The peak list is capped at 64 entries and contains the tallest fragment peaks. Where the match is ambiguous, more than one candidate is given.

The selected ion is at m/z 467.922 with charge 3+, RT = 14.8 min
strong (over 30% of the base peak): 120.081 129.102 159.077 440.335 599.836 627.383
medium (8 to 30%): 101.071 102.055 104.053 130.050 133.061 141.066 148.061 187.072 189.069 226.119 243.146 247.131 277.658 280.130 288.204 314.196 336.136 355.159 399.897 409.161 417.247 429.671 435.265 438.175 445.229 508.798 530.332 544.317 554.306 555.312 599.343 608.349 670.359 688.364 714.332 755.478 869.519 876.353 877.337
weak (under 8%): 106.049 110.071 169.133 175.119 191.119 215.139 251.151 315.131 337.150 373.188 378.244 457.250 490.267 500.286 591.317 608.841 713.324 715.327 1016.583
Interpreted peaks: 627.383 y5; 120.081 imm. F; 159.077 a2; 599.836 y10-NH3^2; 187.072 b2; 544.317 y9^2; 101.071 imm. Q; 599.343 y10-H2O^2; 508.798 y8^2; 288.204 y2; 102.055 imm. E; 314.196 y5^2; 417.247 y3; 869.519 y7; 755.478 y6; 435.265 y7^2; 608.349 y10^2; 530.332 y4; 243.146 internal-NK; 175.119 y1; 315.131 b3; 378.244 y6^2; 1016.583 y8; 500.286 y8-NH3^2
Peptide candidates: {"GEQAFNKPIELR": "99%"}
Modified residues: none
Calculated monoisotopic mass: 1400.7412 Da
Matched intensity: 47%
Source protein: TRAP transporter solute receptor, TAXI family (SAMN02745218_00589, A0A1M4UWW6)

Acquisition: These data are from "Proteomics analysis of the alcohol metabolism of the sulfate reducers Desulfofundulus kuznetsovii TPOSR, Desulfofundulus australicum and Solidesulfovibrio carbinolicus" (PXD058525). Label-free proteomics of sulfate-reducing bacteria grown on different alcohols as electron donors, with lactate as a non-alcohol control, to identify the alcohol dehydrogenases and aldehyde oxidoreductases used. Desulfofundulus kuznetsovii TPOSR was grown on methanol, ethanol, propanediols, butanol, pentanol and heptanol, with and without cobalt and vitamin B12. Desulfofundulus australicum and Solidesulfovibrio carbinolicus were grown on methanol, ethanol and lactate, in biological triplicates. Experimental condition: organism: Desulfofundulus kuznetsovii; strain: TPOSR; material: cells; genotype: wild type; treatment: electron donor: lactate (control); dose: 20 mM; time: mid-exponential phase; setting: 55 °C. Enzyme: trypsin. Instrument: Orbitrap Exploris 480 (fragmentation by HCD).